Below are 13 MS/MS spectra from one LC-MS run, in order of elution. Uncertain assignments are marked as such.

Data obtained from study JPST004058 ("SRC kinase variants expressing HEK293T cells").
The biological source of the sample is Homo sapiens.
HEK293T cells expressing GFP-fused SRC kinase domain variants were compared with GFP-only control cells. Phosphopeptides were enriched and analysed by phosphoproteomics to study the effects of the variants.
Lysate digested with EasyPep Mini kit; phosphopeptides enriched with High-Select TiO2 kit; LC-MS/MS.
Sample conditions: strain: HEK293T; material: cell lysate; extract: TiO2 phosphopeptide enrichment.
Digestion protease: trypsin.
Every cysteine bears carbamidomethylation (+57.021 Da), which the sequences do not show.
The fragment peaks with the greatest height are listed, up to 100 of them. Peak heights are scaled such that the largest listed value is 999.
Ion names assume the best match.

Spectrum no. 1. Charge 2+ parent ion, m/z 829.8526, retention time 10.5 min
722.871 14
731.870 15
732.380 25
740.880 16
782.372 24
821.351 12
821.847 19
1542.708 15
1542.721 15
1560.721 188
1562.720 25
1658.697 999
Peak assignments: precursor-NH3++ 821.351, precursor+ 1658.697, precursor-NH3++ 13C 821.847
ID: RRPES[Phospho]APAESS[Phospho]PSK (confidence 20%) or RRPESAPAESS[Phospho]PS[Phospho]K (confidence 10%) or RRPESAPAES[Phospho]S[Phospho]PSK (confidence 10%) or RRPES[Phospho]APAESSPS[Phospho]K (confidence 5%)

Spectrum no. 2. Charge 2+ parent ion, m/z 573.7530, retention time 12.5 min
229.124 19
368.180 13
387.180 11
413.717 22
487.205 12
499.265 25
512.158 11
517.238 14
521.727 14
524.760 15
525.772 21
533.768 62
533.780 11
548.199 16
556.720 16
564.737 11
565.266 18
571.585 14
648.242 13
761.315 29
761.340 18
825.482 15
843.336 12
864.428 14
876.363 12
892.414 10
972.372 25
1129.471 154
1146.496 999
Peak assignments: y4+ 648.242, y5+ 761.315, y6+ 876.363, b4+ 499.265, b6+ 843.336, b7+ 972.372, precursor-H3PO4++ 524.760, precursor-H2O++ 564.737, precursor+ 1146.496
ID: NRDLTY[Phospho]ER (confidence 90%)
Mods: phosphorylation on Y6
Elemental formula: C44H72N15O19P
Backbone bonds with an ion: 5 of 7
Stretches of unproven order: N1-R2, T5-Y6

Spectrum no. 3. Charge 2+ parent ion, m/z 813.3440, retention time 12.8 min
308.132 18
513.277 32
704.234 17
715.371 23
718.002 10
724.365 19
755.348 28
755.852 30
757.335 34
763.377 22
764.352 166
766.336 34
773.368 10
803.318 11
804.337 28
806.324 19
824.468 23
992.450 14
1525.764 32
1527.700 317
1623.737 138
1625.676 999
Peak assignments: y4+ 513.277, y7+ 824.468, b3-H3PO4+ 308.132, b7-H3PO4+ 704.234, precursor-H3PO4++ 764.352, precursor-H2O++ 804.337, precursor+ 1625.676
ID: THS[Phospho]AGTS[Phospho]PTITHQK (confidence 25%) or T[Phospho]HSAGTS[Phospho]PTITHQK (confidence 20%)

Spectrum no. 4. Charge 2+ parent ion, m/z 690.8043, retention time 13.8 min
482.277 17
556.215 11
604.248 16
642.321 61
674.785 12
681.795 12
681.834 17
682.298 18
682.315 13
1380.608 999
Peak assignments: y9++ 556.215, b4+ 482.277, y10-NH3++ 604.248, precursor-H2O++ 681.795, precursor-NH3++ 682.298, precursor+ 1380.608
ID: RLPDAHSDY[Phospho]AR (confidence 35%) or RLPDAHS[Phospho]DYAR (confidence 25%)

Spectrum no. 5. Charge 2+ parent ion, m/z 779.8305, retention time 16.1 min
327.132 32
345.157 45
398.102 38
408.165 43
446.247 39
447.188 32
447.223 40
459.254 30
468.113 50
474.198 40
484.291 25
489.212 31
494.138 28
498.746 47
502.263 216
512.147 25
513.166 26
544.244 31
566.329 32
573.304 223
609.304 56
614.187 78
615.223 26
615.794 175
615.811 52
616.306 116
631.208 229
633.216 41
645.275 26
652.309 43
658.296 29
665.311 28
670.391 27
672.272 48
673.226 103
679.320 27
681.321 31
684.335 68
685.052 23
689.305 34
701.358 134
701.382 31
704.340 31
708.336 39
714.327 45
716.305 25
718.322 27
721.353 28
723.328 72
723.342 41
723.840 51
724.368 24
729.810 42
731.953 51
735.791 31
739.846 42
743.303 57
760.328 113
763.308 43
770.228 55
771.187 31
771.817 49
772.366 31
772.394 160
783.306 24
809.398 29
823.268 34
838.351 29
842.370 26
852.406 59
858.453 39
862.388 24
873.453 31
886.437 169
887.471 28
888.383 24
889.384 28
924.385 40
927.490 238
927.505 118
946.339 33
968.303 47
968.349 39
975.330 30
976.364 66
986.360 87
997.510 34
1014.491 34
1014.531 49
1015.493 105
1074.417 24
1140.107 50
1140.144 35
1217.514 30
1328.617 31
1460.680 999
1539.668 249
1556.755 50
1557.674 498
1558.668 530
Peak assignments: y5+ 502.263, y6+ 573.304, y7+ 701.358, y8+ 772.394, y9+ 886.437, y10+ 1014.491, b3+ 398.102, b5+ 673.226, b8+ 986.360, y7-NH3+ 684.335, y10-H2O++ 498.746, y12-H3PO4++ 615.794, b4-H3PO4+ 447.188, b6-NH3+ 770.228, b7-H3PO4+ 760.328, b8-H3PO4+ 888.383, b8-H2O+ 968.349, b12-H3PO4+ 1217.514
ID: TES[Phospho]FQNAQAGSNPK (confidence 95%)
Mods: phosphorylation on S3
Elemental formula: C61H96N19O27P
Backbone bonds with an ion: 7 of 13
Stretches of unproven order: T1-S3, G10-K14

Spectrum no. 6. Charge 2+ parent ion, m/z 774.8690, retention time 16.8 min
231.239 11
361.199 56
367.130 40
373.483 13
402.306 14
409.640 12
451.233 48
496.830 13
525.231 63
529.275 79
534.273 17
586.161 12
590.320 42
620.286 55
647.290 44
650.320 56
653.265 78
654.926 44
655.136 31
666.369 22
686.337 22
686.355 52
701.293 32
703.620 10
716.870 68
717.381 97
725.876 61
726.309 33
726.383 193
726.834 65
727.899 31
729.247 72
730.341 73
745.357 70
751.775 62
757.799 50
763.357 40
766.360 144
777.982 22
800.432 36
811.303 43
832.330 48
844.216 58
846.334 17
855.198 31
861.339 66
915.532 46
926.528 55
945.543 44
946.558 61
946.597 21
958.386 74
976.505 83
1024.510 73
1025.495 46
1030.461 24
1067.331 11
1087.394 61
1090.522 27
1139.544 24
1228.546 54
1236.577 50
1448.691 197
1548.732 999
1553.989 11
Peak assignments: y9+ 1024.510, y10+ 1139.544, y11+ 1236.577, b5+ 525.231, b9+ 1030.461, b11+ 1228.546, y9-H3PO4+ 926.528, precursor-H3PO4++ 725.876, precursor-NH3++ 766.360, precursor+ 1548.732
ID: SPQPDPVKT[Phospho]PTSSK (confidence 85%)
Mods: phosphorylation on T9
Elemental formula: C63H106N17O26P
Backbone bonds with an ion: 5 of 13
Stretches of unproven order: S1-Q3, P6-T9, P10-T11, S12-K14

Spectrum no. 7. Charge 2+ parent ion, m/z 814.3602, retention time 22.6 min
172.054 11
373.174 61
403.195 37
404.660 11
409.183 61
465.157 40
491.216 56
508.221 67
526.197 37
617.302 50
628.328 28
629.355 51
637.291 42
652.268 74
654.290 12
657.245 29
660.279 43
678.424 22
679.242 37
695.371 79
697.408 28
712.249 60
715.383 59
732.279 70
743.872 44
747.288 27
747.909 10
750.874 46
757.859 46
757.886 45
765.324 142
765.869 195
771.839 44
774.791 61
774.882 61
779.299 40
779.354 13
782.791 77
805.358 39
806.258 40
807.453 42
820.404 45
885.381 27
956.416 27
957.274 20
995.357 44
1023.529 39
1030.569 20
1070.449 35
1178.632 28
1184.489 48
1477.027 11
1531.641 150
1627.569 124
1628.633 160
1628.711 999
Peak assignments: y8+ 956.416, y9+ 1070.449, y10+ 1184.489, b4+ 373.174, y3-H2O+ 409.183, b7-H2O+ 654.290, precursor-H2O++ 805.358
ID: DGSLANNPYPGDVT[Phospho]K (confidence 45%) or DGSLANNPY[Phospho]PGDVTK (confidence 40%)

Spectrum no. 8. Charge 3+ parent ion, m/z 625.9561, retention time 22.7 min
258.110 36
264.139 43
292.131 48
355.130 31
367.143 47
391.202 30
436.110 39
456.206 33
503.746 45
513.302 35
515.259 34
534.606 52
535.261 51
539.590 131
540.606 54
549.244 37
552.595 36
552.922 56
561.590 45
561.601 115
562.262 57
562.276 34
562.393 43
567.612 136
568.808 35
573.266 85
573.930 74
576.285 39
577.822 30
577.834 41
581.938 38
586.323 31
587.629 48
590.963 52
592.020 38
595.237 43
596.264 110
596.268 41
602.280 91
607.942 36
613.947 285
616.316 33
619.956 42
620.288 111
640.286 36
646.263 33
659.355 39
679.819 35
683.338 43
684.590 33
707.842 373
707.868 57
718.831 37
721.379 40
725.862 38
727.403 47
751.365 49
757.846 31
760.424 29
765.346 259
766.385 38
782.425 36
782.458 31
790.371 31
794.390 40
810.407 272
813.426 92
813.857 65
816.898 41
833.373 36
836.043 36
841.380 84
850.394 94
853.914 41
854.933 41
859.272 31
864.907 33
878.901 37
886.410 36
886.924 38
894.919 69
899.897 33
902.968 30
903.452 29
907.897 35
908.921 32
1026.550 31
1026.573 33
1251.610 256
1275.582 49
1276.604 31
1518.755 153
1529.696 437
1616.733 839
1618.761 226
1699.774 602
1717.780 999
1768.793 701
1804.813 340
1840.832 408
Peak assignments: y7++ 456.206, y9++ 562.276, y10+ 1251.610, y11++ 707.842, y12+ 1529.696, y12++ 765.346, y13+ 1616.733, y14+ 1717.780, y14+++ 573.266, y15+ 1804.813, y15+++ 602.280, y7-H3PO4+ 813.426, y8-H2O++ 503.746, y13-H3PO4+ 1518.755, y14-H2O+ 1699.774, y14-H3PO4++ 810.407, y14-H2O++ 850.394, y15-H3PO4++ 853.914, precursor-H2O+++ 619.956, precursor-NH3+++ 620.288, int. YQ 292.131
ID: ASTSDYQVISDRQT[Phospho]PK (confidence 60%) or ASTSDYQVIS[Phospho]DRQTPK (confidence 35%)

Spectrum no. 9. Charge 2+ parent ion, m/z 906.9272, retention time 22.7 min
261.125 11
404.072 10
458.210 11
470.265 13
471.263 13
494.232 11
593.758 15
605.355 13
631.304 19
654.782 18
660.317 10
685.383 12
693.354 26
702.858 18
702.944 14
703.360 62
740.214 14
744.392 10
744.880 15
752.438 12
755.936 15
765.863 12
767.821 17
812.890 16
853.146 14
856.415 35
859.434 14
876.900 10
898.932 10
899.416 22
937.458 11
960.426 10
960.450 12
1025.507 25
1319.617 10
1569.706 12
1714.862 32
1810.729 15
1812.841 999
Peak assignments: y4+ 470.265, y12+ 1319.617, y12++ 660.317, y15++ 812.890, y16++ 856.415, b5+ 494.232, b15+ 1569.706, y9-H3PO4+ 937.458
ID: TSSAFVGKT[Phospho]PEASPEPK (confidence 55%) or TSSAFVGKTPEAS[Phospho]PEPK (confidence 35%)

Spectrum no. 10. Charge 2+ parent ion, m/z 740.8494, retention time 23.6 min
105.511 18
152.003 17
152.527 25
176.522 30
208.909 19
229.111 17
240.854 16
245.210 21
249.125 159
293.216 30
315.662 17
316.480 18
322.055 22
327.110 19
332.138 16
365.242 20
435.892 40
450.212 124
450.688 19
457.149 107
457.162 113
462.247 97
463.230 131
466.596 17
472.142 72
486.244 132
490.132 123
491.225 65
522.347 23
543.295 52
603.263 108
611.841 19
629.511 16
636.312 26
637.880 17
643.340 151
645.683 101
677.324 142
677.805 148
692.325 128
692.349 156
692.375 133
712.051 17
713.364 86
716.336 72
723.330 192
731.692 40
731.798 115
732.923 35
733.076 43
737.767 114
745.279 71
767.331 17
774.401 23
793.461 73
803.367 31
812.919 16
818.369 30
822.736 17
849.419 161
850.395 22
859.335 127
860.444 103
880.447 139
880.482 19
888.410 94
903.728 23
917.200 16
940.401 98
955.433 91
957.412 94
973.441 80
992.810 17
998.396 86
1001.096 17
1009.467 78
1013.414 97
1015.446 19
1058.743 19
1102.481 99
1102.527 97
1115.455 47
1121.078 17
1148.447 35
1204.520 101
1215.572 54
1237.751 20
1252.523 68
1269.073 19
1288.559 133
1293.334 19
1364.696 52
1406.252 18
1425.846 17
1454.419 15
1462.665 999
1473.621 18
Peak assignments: y4+ 603.263, y5+ 716.336, y7+ 973.441, y8+ 1102.481, y9+ 1215.572, b5+ 636.312, y7-H2O+ 955.433, b4-NH3+ 491.225
ID: QHLEQEIY[Phospho]VNK (confidence 90%)
Mods: phosphorylation on Y8
Elemental formula: C62H98N17O23P
Backbone bonds with an ion: 6 of 10
Stretches of unproven order: Q1-H2, Y8-K11

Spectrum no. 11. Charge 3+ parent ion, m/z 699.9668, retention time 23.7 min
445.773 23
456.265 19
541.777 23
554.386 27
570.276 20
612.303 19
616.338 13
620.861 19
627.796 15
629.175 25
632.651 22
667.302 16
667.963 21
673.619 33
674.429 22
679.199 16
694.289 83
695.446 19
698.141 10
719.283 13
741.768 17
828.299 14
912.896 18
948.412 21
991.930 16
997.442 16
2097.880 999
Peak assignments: y6+ 616.338, y14++ 912.896, y15++ 948.412, y16++ 991.930, b11++ 741.768, y8-H2O+ 997.442, precursor-H3PO4+++ 667.302, precursor-NH3+++ 694.289, precursor+ 2097.880
ID: DSAY[Phospho]QSITHY[Phospho]RPVSASR (confidence 70%) or DSAY[Phospho]QS[Phospho]ITHYRPVSASR (confidence 10%)

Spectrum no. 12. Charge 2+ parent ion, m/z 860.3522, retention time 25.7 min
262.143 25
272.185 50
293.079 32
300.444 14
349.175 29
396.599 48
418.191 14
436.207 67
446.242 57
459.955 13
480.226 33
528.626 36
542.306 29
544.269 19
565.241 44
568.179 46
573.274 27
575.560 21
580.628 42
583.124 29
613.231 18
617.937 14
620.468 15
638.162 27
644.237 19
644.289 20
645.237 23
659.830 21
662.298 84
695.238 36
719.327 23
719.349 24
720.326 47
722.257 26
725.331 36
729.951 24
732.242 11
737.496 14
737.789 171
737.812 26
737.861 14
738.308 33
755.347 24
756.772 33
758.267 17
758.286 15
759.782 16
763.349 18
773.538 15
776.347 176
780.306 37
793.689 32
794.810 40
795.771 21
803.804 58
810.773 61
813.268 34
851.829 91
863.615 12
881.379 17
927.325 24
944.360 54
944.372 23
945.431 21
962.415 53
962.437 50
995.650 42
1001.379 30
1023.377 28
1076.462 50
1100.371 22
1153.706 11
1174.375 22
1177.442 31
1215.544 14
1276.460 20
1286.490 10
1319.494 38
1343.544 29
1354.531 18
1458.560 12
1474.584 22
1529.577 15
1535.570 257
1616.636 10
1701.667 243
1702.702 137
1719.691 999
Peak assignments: y2+ 262.143, y3+ 349.175, y4+ 436.207, y5+ 565.241, y6+ 662.298, y7+ 719.327, y8+ 776.347, y9+ 962.415, y10+ 1076.462, y11+ 1319.494, y13+ 1535.570, y14++ 803.804, b5+ 644.237, b6+ 758.267, b7+ 944.360, b8+ 1001.379, b13+ 1458.560, y4-H2O+ 418.191, y6-H2O+ 644.289, y13-NH3++ 759.782, y14-H2O++ 794.810, b7-NH3+ 927.325, precursor-NH3++ 851.829, precursor+ 1719.691
ID: LASEY[Phospho]NWGGPESSDK (confidence 99%)
Mods: phosphorylation on Y5
Elemental formula: C71H103N18O30P
Backbone bonds with an ion: 12 of 14
Stretches of unproven order: S3-E4, D14-K15

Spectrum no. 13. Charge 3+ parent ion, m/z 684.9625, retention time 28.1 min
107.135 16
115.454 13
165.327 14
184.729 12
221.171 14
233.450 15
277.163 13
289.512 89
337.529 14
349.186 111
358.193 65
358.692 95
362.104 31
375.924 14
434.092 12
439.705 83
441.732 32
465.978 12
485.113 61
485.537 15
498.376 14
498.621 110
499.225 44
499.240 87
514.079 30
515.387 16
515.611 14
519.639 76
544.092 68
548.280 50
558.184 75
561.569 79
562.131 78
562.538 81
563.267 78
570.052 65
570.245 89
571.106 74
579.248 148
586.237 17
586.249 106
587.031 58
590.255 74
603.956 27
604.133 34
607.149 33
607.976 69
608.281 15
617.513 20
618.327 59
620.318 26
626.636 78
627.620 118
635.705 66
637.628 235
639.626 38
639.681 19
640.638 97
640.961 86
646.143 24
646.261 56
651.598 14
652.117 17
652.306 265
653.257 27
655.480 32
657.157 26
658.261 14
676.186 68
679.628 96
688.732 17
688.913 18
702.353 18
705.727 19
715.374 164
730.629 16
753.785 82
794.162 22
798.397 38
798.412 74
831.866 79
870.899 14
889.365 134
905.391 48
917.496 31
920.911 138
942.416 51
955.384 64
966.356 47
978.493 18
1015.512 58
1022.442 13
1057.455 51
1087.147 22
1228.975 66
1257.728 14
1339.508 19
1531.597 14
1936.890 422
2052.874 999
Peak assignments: y5+ 618.327, y6+ 715.374, y6++ 358.193, y8++ 499.225, b9++ 579.248, b13++ 831.866, b14++ 889.365, y6-H2O++ 349.186, y7-H3PO4+ 798.412, y12-H3PO4++ 702.353, b9-H2O++ 570.245, precursor-H3PO4+++ 652.306, precursor+ 2052.874
ID: LDRS[Phospho]FLEDTT[Phospho]PARDEK (confidence 80%) or LDRS[Phospho]FLEDT[Phospho]TPARDEK (confidence 15%)